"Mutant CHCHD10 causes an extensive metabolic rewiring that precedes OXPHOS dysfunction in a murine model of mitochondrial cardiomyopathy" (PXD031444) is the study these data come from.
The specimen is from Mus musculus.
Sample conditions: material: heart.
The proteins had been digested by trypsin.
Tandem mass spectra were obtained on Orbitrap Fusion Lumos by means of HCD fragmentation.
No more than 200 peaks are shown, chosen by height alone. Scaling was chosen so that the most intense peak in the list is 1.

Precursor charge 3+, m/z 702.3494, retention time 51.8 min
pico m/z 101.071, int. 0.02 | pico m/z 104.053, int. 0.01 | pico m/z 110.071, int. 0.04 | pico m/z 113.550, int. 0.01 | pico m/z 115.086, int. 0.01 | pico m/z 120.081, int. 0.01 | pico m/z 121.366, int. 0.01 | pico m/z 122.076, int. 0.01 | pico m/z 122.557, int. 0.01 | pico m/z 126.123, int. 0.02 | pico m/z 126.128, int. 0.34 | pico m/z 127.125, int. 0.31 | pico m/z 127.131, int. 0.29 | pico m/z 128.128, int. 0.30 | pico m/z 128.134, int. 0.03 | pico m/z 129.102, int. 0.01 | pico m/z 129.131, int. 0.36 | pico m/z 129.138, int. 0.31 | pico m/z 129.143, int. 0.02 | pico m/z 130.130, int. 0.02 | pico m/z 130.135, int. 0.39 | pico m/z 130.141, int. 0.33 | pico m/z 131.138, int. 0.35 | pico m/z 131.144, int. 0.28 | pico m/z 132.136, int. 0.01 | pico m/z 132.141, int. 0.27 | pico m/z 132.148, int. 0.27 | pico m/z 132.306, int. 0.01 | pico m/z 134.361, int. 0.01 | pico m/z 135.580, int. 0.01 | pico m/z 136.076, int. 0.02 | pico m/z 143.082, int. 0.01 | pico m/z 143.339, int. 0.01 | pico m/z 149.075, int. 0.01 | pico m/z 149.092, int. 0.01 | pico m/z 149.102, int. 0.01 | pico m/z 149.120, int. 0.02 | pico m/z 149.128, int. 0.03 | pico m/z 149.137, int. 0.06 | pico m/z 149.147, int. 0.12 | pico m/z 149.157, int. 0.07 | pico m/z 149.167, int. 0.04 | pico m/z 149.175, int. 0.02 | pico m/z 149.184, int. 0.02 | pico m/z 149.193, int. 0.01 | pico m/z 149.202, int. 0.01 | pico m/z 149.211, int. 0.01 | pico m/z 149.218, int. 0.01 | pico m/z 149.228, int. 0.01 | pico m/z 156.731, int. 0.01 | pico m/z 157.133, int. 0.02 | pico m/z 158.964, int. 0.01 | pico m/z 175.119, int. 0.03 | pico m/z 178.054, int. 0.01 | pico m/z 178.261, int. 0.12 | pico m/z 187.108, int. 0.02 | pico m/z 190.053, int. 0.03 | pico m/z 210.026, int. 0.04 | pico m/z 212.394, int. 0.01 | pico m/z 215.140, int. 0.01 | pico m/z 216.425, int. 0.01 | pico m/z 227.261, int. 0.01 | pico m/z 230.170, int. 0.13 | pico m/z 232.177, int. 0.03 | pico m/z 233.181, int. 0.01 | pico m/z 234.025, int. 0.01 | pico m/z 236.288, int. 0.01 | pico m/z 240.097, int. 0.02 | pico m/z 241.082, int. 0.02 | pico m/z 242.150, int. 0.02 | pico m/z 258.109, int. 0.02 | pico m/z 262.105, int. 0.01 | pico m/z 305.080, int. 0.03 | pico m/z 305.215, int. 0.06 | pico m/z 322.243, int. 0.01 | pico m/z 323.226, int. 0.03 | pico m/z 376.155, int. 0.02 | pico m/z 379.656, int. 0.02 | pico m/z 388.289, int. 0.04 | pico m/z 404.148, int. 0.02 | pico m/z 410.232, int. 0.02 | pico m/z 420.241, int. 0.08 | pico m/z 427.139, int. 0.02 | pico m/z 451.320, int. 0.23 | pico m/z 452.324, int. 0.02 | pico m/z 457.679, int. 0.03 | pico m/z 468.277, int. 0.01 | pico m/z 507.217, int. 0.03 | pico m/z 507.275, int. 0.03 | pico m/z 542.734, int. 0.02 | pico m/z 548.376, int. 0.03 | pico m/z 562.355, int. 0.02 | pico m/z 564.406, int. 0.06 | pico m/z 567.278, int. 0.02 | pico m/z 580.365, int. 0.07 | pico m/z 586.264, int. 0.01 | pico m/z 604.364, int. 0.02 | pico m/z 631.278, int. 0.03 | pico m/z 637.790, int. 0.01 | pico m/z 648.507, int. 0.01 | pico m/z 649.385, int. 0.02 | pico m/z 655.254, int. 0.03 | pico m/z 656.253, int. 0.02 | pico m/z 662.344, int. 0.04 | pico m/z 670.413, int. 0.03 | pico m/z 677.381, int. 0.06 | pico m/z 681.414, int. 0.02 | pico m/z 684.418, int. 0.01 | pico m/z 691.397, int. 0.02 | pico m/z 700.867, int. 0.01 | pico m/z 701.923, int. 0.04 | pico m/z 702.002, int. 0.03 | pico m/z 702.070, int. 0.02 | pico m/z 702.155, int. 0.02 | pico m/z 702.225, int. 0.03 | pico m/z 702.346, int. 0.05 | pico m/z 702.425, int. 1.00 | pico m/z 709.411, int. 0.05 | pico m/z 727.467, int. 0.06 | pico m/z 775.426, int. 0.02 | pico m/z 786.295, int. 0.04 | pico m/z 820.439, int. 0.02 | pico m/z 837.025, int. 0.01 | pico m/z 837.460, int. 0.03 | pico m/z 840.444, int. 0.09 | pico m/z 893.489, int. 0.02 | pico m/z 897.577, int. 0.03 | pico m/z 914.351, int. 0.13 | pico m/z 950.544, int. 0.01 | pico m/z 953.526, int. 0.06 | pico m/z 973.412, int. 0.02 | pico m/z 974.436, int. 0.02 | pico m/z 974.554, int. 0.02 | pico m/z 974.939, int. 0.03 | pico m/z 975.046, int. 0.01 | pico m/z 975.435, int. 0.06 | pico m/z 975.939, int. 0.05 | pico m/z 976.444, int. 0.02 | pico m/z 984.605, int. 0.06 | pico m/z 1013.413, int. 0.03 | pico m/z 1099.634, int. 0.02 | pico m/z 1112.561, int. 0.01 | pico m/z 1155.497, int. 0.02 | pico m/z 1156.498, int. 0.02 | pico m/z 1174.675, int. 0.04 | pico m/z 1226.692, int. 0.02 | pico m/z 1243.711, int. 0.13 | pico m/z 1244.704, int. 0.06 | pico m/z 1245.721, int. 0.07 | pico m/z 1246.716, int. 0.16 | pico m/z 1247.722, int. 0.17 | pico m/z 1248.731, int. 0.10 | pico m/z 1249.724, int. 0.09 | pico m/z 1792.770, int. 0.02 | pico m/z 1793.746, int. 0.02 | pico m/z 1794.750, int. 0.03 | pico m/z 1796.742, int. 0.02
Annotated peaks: 451.320 -> y1, 580.365 -> y2, 709.411 -> y3, 837.460 -> y4, 950.544 -> y5, 427.139 -> b3, 655.254 -> b5, 786.295 -> b6, 914.351 -> b7, 457.679 -> b7²⁺, 1013.413 -> b8, 507.217 -> b8²⁺, 542.734 -> b9²⁺, 1155.497 -> b10, 562.355 -> y2-H2O, 691.397 -> y3-H2O, 820.439 -> y4-NH3, 410.232 -> y4-H2O²⁺, 1174.675 -> y8-NH3, 242.150 -> int VAA, 101.071 -> Imm-Q, 104.053 -> Imm-M, 110.071 -> Imm-H, 305.215 -> intact tag, 126.123 -> reporter, 126.128 -> reporter, 127.125 -> reporter, 127.131 -> reporter, 128.128 -> reporter, 128.134 -> reporter, 129.131 -> reporter, 129.138 -> reporter, 129.143 -> reporter, 130.130 -> reporter, 130.135 -> reporter, 130.141 -> reporter, 131.138 -> reporter, 131.144 -> reporter, 132.136 -> reporter, 132.141 -> reporter, 132.148 -> reporter, 452.324 -> y1 13C, 656.253 -> b5 13C, 1156.498 -> b10 13C
Likeliest peptide: C(cam)HELDMQVAALQEEK(tmtpro)
Conf.: 0.99
Theoretical neutral mass: 2104.0254 Da | Mass error: +0.5 ppm | Share of listed intensity explained: 52% | Bond coverage: 11 of 14 | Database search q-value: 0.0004 | From protein: Protein Hook homolog 3 (Hook3, Q8BUK6) | Location: 199-213 | Protein's organism: Mus musculus